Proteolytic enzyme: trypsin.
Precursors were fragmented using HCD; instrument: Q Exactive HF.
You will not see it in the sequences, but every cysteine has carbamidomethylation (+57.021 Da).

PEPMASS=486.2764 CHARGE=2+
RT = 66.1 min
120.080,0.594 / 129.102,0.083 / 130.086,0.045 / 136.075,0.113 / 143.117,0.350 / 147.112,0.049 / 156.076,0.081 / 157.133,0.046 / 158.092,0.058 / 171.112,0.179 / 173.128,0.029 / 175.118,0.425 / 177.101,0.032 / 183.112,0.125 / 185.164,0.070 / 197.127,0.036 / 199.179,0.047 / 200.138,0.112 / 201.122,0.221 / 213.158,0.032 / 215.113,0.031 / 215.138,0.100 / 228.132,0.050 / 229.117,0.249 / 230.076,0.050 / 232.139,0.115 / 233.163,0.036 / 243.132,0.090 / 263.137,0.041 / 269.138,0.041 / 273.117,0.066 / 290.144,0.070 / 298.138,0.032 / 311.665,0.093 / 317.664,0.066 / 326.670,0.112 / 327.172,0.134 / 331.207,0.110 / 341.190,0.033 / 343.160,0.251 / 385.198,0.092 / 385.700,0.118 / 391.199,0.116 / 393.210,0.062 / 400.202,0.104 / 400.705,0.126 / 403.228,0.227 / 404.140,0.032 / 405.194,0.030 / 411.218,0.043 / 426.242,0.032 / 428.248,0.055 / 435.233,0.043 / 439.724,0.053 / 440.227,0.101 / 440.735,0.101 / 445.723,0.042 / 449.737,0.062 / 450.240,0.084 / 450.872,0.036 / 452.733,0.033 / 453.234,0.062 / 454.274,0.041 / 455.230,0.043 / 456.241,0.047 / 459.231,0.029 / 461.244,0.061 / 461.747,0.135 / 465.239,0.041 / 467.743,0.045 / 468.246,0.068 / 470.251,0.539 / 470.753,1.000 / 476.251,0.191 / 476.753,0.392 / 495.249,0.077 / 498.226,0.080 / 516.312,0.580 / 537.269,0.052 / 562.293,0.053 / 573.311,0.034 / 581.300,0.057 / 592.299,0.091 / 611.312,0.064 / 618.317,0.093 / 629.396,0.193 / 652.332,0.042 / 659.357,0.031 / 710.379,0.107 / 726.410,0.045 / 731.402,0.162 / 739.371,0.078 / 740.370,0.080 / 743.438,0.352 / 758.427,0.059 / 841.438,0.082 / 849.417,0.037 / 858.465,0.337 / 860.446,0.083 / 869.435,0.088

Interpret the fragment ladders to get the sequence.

The 2+ precursor at m/z 486.2764 corresponds to a neutral mass of 970.538 Da.

y ladder (C-terminus first), start = water + proton (19.018):
y1 175.118: +156.100 = R
y2 290.144: +115.026 = D
y3 403.228: +113.084 = L/I
y4 516.312: +113.084 = L/I
y5 629.396: +113.084 = L/I
y6 743.438: +114.042 = N
y7 858.465: +115.027 = D
The last y ion falls 113.08 short of MH+, which corresponds to L/I

b ions read from the N-terminal end; the starting point is a proton (1.007):
b2 229.117: +228.110 = a gap that fits D + L/I, or E + V, or M + P (order open)
b3 343.160: +114.043 = N
b4 456.241: +113.081 = L/I

It matches LDNILLDR, which is 970.545 Da by calculation. The mass differences alone cannot distinguish L from I.

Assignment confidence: almost certain, 99%
Fragment ions:
y1-NH3	158.092
y1	175.118
a2	201.122
b2	229.117
y2-NH3	273.117
y2	290.144
b3	343.160
y3	403.228
a4	428.248
b4	456.241
y4	516.312
y5	629.396
y6-NH3	726.410
y6	743.438
y7-NH3	841.438
y7	858.465